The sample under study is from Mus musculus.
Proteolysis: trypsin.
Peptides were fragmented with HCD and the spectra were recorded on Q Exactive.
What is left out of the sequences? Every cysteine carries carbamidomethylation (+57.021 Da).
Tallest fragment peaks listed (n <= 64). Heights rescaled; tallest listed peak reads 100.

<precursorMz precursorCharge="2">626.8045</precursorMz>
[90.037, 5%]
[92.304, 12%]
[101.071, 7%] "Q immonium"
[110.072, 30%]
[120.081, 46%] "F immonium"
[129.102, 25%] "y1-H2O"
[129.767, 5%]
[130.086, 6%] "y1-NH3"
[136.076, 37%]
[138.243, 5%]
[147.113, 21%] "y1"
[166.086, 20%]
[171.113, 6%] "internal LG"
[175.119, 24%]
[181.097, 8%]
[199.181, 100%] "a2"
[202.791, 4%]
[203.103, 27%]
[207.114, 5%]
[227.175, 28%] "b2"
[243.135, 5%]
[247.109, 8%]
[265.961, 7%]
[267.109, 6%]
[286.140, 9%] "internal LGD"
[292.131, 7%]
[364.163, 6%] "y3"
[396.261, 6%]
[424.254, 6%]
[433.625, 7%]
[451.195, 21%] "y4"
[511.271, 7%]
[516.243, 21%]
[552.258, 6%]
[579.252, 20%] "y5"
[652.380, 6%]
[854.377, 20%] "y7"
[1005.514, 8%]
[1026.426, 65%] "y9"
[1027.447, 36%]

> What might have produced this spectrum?
LLGDFQQSCGK
Posterior probability: 0.99

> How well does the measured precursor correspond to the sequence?
A theoretical m/z of 626.8032 puts the error at +2.1 ppm.